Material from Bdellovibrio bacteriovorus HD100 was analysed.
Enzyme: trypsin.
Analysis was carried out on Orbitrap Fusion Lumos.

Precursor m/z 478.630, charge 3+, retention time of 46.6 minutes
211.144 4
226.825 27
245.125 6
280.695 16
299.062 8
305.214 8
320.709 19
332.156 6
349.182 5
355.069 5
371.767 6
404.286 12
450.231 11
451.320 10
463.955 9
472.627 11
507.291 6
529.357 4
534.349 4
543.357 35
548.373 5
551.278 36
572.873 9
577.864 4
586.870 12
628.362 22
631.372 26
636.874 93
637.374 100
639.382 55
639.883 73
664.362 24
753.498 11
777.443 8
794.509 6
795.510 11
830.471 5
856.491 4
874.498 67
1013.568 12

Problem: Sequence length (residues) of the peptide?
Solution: Residue count: 10.

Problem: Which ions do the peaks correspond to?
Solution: 245.125 [y2-17], 280.695 [b2(2+)], 305.214 [whole tag], 320.709 [b3-17(2+)], 332.156 [y3-17], 349.182 [y3], 404.286 [b1], 450.231 [y4], 472.627 [prec-18(3+)], 507.291 [y9-17(2+)], 534.349 [b7-18(2+)], 543.357 [b7(2+)], 551.278 [y5], 577.864 [b8-18(2+)], 586.870 [b8(2+)], 664.362 [y6], 753.498 [b4-17], 777.443 [y7], 856.491 [y8-18], 874.498 [y8], 1013.568 [y9-17]

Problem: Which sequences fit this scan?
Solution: (+304.21)-VRPLITTSSR
Conf.: 99%